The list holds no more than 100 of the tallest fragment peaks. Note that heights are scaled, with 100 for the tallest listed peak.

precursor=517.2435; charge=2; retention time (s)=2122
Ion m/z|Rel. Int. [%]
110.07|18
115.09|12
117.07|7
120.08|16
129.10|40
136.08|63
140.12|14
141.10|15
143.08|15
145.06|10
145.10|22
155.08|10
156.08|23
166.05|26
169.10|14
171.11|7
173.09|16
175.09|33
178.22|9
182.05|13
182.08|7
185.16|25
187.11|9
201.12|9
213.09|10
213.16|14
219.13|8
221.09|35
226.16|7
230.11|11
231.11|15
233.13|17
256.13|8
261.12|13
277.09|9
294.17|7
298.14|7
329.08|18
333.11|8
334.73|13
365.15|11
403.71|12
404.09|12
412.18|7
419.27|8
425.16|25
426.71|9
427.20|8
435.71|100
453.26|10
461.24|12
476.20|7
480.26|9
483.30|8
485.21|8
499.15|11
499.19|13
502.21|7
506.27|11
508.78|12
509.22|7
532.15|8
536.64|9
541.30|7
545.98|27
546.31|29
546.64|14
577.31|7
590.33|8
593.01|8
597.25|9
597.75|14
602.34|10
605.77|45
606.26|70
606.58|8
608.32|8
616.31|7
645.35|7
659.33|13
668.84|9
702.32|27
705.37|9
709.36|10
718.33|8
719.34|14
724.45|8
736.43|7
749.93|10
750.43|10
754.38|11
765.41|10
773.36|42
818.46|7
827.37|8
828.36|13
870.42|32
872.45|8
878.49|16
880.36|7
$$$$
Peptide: YPASLHAQM[Oxidation]
Est. probability: 0.99
Close rivals: none in contention
PTMs: oxidation on M9; Formula: C45H68N12O14S; Monoisotopic mass: 1032.4699 Da; Mass error: +2.5 ppm; Protein: RNA-binding protein with multiple splicing (RBPMS, Q93062); Location: 169-177; Observed mass: 1032.472 Da; Residues the ladder does not order: S4-L5, A7-Q8
Annotation:
m/z 166.05: y1
m/z 365.15: y3
m/z 502.21: y4
m/z 702.32: y6
m/z 773.36: y7
m/z 870.42: y8
m/z 435.71: y8²⁺
m/z 261.12: b2
m/z 230.11: y2-CH4SO
m/z 277.09: y2-NH3
m/z 709.36: y7-CH4SO
m/z 403.71: y8-CH4SO²⁺
m/z 426.71: y8-H2O²⁺
m/z 427.20: y8-NH3²⁺
m/z 233.13: a2
m/z 256.13: int. PAS
m/z 506.27: int. PASLH
m/z 577.31: int. PASLHA
m/z 110.07: imm(H)
m/z 136.08: imm(Y)

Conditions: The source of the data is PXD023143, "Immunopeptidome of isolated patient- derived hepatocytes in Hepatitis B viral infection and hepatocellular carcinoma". Source organism: Homo sapiens. Conditions of this sample: extract: HLA-I bound peptides (immunoprecipitation). No protease was added before measurement. Instrument = Orbitrap Fusion Lumos; fragmentation = HCD.